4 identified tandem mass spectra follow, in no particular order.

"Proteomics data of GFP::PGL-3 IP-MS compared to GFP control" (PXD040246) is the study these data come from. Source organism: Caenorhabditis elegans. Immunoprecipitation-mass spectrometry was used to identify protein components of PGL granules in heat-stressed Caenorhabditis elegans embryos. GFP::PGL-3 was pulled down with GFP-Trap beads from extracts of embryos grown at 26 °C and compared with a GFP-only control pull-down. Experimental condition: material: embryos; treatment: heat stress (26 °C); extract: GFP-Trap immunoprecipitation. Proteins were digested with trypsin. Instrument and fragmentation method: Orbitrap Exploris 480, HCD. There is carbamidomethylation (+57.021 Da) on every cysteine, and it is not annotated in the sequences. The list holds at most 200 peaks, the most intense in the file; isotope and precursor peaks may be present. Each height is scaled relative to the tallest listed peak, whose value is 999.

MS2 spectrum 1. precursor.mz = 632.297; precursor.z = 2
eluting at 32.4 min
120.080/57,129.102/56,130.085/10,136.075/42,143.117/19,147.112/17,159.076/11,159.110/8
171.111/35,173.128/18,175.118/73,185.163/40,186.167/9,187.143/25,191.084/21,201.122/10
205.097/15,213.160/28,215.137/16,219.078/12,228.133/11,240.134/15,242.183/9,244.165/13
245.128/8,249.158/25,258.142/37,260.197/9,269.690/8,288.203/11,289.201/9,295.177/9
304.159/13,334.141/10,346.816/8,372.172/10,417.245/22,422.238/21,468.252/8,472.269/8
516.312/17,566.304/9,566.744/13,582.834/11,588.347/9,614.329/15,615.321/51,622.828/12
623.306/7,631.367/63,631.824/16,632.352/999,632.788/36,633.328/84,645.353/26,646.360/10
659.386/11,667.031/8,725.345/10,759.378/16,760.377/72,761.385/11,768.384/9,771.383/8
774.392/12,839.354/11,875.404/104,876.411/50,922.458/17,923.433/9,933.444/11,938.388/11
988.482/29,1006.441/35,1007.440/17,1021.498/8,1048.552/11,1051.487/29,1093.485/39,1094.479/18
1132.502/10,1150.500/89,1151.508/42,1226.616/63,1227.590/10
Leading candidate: LGSMDDEVLER
ID confidence: 0.99
Competing matches: none found
PTMs: none
Theoretical neutral mass: 1262.5813 Da
From protein: Beta-catenin-like protein hmp-2 (hmp-2, O44326)
Ions assigned: 875.404 is y7; 1150.500 is y10; 175.118 is y1; 760.377 is y6; 876.411 is y7 isotope; 1151.508 is y10 isotope; 1093.485 is y9; 258.142 is b3; 1006.441 is y8; 171.111 is b2; 645.353 is y5; 417.245 is y3; 143.117 is a2; 1094.479 is y9 isotope; 1007.440 is y8 isotope; 516.312 is y4; 240.134 is b3-H2O; 304.159 is y2; 566.744 is y10-H2O++; 761.385 is y6 isotope; 1132.502 is y10-H2O; 646.360 is y5 isotope

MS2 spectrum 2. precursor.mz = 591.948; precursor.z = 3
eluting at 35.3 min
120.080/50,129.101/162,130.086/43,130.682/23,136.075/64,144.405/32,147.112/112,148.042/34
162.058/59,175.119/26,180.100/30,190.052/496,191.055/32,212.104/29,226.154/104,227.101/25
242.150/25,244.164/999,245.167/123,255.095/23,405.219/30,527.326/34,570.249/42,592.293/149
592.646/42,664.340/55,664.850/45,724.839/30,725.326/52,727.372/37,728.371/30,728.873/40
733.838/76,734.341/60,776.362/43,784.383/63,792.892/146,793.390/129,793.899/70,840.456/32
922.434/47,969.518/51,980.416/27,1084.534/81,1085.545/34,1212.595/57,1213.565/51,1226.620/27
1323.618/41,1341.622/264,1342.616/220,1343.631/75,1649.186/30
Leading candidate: [+42.0106]-M[+15.9949]EQDELRDQLVDPK
ID confidence: 0.90
Competing matches: none found
PTMs: acetylation on the N-terminus and oxidation on M1
Theoretical neutral mass: 1772.8251 Da
From protein: Rho-associated protein kinase let-502 (let-502, P92199)
Ions assigned: 244.164 is y2; 190.052 is b1; 129.101 is y1-H2O; 792.892 is y13++; 793.390 is y13++ isotope; 245.167 is y2 isotope; 147.112 is y1; 226.154 is y2-H2O; 784.383 is y13-NH3++; 162.058 is a1; 664.340 is y11++; 130.086 is y1-NH3; 191.055 is b1 isotope; 180.100 is y3++; 242.150 is internal QL; 255.095 is b2-CH4SO

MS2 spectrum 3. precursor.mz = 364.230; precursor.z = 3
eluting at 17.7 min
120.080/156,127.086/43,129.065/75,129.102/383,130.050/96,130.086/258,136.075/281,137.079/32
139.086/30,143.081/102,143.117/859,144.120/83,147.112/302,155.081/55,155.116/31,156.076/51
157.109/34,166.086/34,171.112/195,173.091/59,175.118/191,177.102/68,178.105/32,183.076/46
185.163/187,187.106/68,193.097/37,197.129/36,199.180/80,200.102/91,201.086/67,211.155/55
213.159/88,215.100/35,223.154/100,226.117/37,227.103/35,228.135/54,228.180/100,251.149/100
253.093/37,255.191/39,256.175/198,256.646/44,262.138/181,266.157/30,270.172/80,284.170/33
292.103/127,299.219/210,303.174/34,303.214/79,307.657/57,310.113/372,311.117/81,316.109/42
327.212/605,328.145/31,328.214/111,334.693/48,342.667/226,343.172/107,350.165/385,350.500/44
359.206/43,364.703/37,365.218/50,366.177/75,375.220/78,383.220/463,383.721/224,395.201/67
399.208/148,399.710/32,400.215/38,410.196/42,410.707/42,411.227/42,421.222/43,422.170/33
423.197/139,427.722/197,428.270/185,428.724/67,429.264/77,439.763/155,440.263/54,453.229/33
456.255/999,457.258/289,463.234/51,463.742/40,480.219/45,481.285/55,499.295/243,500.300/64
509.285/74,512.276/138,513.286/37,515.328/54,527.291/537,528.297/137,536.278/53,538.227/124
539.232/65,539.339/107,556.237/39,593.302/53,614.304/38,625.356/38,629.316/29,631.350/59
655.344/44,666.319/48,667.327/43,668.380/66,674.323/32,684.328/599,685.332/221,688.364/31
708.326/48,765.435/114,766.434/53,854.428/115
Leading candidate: VLLPEHVKR
ID confidence: 0.90
Competing matches: none found
PTMs: none
Theoretical neutral mass: 1089.6659 Da
From protein: Dolichyl-diphosphooligosaccharide--protein glycosyltransferase subunit 1 (ribo-1, Q9GZH4)
Ions assigned: 383.220 is y6++; 383.721 is y6++ isotope; 175.118 is y1; 185.163 is a2; 439.763 is y7++; 765.435 is y6; 539.339 is y4; 213.159 is b2; 270.172 is y4++; 303.214 is y2; 668.380 is y5; 440.263 is y7++ isotope; 766.434 is y6 isotope; 334.693 is y5++; 157.109 is y1-H2O

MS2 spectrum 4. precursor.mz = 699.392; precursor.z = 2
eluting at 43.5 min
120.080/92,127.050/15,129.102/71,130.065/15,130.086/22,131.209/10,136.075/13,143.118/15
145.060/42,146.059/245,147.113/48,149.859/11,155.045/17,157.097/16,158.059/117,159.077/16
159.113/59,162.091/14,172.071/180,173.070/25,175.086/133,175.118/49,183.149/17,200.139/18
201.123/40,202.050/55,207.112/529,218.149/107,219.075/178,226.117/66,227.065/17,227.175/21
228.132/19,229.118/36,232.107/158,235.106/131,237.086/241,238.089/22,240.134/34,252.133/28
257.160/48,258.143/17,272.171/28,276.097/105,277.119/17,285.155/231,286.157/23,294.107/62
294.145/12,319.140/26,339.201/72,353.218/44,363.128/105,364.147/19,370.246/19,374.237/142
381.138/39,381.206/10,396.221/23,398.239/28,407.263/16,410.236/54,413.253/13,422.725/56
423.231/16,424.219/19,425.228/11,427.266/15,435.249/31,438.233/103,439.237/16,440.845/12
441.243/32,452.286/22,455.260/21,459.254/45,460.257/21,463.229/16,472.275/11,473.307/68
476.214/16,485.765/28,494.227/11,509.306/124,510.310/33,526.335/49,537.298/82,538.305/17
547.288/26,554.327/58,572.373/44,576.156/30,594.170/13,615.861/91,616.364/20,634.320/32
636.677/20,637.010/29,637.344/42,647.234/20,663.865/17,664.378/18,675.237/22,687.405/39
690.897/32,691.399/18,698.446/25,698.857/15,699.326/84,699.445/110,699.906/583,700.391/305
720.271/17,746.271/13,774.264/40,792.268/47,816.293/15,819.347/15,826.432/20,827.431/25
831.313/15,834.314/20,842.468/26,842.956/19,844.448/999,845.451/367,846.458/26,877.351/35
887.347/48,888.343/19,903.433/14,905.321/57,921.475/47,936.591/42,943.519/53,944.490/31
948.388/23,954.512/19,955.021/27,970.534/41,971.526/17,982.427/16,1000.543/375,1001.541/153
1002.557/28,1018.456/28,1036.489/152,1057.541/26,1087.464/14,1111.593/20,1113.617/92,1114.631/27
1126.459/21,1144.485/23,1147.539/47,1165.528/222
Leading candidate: GNLLGVPLSSSTPR
ID confidence: 0.99
Competing matches: none found
PTMs: none
Theoretical neutral mass: 1396.7674 Da
From protein: Uncharacterized protein (C08F8.3, S6FN37)
Ions assigned: 844.448 is y8; 1000.543 is y10; 845.451 is y8 isotope; 285.155 is b3; 172.071 is b2; 1001.541 is y10 isotope; 438.233 is b5-NH3; 1113.617 is y11; 537.298 is b6-NH3; 554.327 is b6; 422.725 is y8++; 943.519 is y9; 526.335 is a6; 175.118 is y1; 257.160 is a3; 634.320 is y6; 272.171 is y2; 398.239 is b4; 846.458 is y8 2nd isotope; 827.431 is y8-NH3; 286.157 is b3 isotope; 455.260 is b5; 826.432 is y8-H2O; 370.246 is a4; 155.045 is b2-NH3; 538.305 is b6-NH3 isotope; 423.231 is y8++ isotope; 439.237 is b5-NH3 isotope; 427.266 is a5